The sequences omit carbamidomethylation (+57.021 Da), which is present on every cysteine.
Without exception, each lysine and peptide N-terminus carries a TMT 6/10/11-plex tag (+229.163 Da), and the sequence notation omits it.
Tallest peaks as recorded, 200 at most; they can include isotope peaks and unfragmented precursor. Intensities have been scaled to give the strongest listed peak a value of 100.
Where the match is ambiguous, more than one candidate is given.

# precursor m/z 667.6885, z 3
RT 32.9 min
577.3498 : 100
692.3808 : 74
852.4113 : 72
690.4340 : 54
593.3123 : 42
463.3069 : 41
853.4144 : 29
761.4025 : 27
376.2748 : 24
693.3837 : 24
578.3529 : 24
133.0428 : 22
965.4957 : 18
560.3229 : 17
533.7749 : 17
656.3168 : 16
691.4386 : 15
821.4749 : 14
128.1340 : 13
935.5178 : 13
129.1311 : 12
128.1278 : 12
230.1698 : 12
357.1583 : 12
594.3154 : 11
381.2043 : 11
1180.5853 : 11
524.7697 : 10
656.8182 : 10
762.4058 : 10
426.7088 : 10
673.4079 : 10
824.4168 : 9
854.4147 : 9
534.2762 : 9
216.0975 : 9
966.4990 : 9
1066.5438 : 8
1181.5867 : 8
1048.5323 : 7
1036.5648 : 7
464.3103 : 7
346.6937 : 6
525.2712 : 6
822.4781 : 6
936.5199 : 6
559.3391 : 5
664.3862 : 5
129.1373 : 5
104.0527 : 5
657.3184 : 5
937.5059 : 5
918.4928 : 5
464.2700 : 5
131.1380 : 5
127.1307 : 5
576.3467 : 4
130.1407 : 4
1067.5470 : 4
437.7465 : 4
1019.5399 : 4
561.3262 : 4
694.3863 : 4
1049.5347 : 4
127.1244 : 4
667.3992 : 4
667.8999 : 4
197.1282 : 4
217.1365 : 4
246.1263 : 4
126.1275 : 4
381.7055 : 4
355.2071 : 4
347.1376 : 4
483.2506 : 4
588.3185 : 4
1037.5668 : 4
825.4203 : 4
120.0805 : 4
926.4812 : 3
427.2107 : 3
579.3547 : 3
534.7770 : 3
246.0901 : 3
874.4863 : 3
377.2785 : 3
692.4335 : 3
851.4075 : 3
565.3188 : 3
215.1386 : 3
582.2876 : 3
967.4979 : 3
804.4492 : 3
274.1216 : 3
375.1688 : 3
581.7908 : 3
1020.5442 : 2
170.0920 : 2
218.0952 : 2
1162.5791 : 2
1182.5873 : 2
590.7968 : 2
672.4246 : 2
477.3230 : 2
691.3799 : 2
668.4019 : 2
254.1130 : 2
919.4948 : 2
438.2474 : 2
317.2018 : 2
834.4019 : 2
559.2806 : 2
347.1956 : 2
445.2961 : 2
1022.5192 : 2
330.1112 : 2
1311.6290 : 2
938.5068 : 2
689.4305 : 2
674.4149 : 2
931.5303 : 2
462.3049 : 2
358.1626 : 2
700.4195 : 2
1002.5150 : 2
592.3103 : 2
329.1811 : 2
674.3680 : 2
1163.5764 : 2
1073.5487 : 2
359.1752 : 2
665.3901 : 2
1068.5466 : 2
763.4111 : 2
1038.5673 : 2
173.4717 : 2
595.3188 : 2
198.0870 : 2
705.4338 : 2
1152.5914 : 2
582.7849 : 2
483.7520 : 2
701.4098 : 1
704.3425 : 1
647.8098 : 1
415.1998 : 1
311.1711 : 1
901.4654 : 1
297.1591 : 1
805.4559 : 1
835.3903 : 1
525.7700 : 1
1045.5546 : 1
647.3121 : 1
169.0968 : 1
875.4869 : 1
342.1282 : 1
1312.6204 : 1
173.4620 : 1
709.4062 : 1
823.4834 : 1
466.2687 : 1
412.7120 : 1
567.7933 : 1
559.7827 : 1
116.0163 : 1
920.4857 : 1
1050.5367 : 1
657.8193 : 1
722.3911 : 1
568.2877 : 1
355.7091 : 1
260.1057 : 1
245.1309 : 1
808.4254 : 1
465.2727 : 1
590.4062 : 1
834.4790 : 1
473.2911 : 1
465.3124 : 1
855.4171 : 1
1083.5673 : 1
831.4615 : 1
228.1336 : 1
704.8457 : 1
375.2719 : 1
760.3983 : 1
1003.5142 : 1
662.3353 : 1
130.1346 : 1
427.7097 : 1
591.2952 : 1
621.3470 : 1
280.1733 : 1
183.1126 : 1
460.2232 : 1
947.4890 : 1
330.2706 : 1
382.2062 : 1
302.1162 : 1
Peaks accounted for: y1 +K 376.2748, y2 +S 463.3069, y3 +N 577.3498, y4 +L 690.4340, y5 +M 821.4749, y6 +N 935.5178, y7 +T 1036.5648, b1 +S 317.2018, b2 +F 464.2700, b3 +E 593.3123, b4 +V 692.3808, b5 +C 852.4113, b6 +I 965.4957, b7 +T 1066.5438, b8 +N 1180.5853, b9 +M 1311.6290, y2-H2O 445.2961, y3-H2O 559.3391, y3-NH3 560.3229, y3-H2O(2+) 280.1733, y4-H2O 672.4246, y4-NH3 673.4079, y5-NH3 804.4492, y6-NH3 918.4928, y7-NH3 1019.5399, y11-H2O(2+) 760.3983, b4-H2O 674.3680, b5-H2O 834.4019, b6-H2O 947.4890, b7-H2O 1048.5323, b8-H2O 1162.5791, a3 565.3188, a4 664.3862, a5 824.4168, a6 937.5059, a8 1152.5914, internal IT-H2O 197.1282, internal TN-H2O 198.0870, internal IT 215.1386, internal TN 216.0975, internal ML-CO 217.1365, internal NM-CO 218.0952, internal LN 228.1336, internal ML 245.1309, internal NM 246.0901, internal CI-CO 246.1263, internal VC 260.1057, internal CI 274.1216, internal ITN-H2O 311.1711, internal ITN 329.1811, internal TNM 347.1376, internal CIT-H2O 357.1583, internal NML 359.1752, internal CIT 375.1688, internal ITNM 460.2232, Imm-M 104.0527, Imm-F 120.0805, Imm-C(cam) 133.0428, tag ion 230.1698, reporter ion 126.1275, reporter ion 127.1244, reporter ion 127.1307, reporter ion 128.1278, reporter ion 128.1340, reporter ion 129.1311, reporter ion 129.1373, reporter ion 130.1346, reporter ion 130.1407, reporter ion 131.1380, internal CIT-H2O+i 358.1626, y1+i 377.2785, y2+i 464.3103, b2+i 465.2727, y2+2i 465.3124, y3-NH3+i 561.3262, y3+i 578.3529, y3+2i 579.3547, b3+i 594.3154, b3+2i 595.3188, a4+i 665.3901, y4-NH3+i 674.4149, y4+i 691.4386, b4+i 693.3837, b4+2i 694.3863, y5-NH3+i 805.4559, y5+i 822.4781, y5+2i 823.4834, a5+i 825.4203, b5+i 853.4144, b5+2i 854.4147, b5+3i 855.4171, y6-NH3+i 919.4948, y6+i 936.5199, a6+i 938.5068, b6+i 966.4990, b6+2i 967.4979, y7-NH3+i 1020.5442, y7+i 1037.5668, y7+2i 1038.5673, b7-H2O+i 1049.5347, b7-H2O+2i 1050.5367, b7+i 1067.5470, b7+2i 1068.5466, b8-H2O+i 1163.5764, b8+i 1181.5867, b8+2i 1182.5873
Putative peptide: SFEVCITNMLNSK (confident, 99%)
Modifications: only the fixed ones; Molecular formula: C81[13C]8H147N19[15N]2O26S2; Calculated monoisotopic mass: 2000.0477 Da; Mass error: -2.0 ppm; Matched intensity: 77%; Backbone bonds with an ion: 12 of 12; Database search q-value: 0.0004; Source protein: SH3b domain-containing protein (CTHT_0004310, G0RZV2); Location: 167-179; Protein's organism: Chaetomium thermophilum; Precursor neutral mass: 2000.044 Da

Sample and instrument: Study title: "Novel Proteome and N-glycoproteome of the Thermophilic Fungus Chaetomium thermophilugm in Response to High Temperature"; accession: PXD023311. The sample is from Thermochaetoides thermophila. Sample conditions: strain: CGMCC 3.17990; material: mycelium; medium: CCM medium; time: 3 days growth; temperature: 30, 50 and 55 °C mixed in one TMT set; fraction: 2. Digest: trypsin. Fragmentation by HCD; spectra measured on Q Exactive Plus.